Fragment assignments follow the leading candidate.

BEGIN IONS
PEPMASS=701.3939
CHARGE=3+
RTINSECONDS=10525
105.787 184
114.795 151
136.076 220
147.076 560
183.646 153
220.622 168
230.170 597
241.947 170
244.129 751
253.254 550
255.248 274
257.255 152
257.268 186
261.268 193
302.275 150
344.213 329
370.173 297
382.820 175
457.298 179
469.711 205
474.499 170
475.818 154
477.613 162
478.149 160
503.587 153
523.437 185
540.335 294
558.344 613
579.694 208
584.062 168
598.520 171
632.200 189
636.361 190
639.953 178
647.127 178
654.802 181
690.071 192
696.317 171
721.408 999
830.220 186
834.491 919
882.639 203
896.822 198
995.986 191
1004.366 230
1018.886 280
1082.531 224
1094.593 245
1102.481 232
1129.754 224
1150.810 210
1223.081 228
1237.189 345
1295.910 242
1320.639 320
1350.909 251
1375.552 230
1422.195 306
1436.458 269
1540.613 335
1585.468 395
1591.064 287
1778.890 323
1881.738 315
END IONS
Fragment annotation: 147.08 (y1 +Q), 244.13 (y2 +P), 344.21 (b1 +(tmt)-N), 457.30 (b2 +I), 558.34 (b3 +T), 721.41 (b4 +Y), 834.49 (b5 +L), 540.34 (b3-H2O), 370.17 (int. PSGQ), 136.08 (imm Y), 230.17 (cleaved tag)
Proposed peptides:
1) (tmt)-NITYLPSGQQTLLSLPQ, 90%
Modified residues: a TMT 6/10/11-plex tag on the N-terminus | Formula: C92[13C]4H157N22[15N]O29 | Calculated mass: 2101.1622 Da | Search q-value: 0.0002 | Measured neutral mass: 2101.160 Da

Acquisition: Origin (species): Mytilus galloprovincialis. Protease: trypsin. What were the spectra measured on? LTQ Orbitrap Elite.